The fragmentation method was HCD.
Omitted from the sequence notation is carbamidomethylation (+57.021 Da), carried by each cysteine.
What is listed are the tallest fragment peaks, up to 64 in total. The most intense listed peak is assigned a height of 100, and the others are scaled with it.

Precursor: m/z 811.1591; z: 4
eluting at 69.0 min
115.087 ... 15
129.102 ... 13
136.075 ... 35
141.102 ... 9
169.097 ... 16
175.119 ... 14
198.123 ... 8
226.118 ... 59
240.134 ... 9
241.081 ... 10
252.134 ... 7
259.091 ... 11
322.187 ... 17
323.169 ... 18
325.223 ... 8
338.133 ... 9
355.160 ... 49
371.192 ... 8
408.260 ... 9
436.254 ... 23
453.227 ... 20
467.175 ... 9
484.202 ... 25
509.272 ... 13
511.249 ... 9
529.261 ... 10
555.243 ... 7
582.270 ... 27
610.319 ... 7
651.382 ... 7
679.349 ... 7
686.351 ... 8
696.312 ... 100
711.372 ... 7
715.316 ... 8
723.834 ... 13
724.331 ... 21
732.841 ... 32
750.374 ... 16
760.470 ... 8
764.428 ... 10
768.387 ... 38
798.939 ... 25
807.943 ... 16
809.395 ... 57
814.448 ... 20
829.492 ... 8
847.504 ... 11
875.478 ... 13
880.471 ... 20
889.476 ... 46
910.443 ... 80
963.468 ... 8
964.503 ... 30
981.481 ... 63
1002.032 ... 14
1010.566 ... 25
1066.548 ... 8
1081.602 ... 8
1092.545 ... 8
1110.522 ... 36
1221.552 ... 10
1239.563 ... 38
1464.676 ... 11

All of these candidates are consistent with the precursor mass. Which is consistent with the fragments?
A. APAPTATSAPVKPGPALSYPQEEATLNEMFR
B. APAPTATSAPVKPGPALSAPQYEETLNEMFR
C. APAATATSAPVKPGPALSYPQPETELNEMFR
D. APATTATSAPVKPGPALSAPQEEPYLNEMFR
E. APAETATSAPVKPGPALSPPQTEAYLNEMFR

Option A. b and y ions matched: 23 for A, 15 for B, 8 for C, 9 for D and 8 for E.

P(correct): 0.98
Fragment annotation: 136.075 (imm(Y)), 141.102 (a2+), 169.097 (b2+), 175.119 (y1+), 198.123 (int PQ-CO), 226.118 (int PQ), 240.134 (b3+), 241.081 (int EE-H2O), 252.134 (int PGP), 259.091 (int EE), 322.187 (y2+), 323.169 (int PGPA), 325.223 (int PVK), 355.160 (int PQE), 371.192 (int PTAT), 436.254 (int PGPAL), 453.227 (y3+), 484.202 (int PQEE), 509.272 (b6+), 529.261 (int PTATSA), 555.243 (int PQEEA), 582.270 (y4+), 610.319 (b7+), 696.312 (y5+), 723.834 (y12-H2O++), 724.331 (y12-NH3++), 732.841 (y12++), 750.374 (b9-H2O+), 764.428 (b17++), 768.387 (b9+), 798.939 (b18-H2O++), 807.943 (b18++), 809.395 (y6+), 880.471 (b19-H2O++), 889.476 (b19++), 910.443 (y7+), 963.468 (y8-H2O+), 964.503 (b11+), 981.481 (y8+), 1002.032 (b21++), 1066.548 (b22++), 1110.522 (y9+), 1221.552 (y10-H2O+), 1239.563 (y10+), 1464.676 (y12+)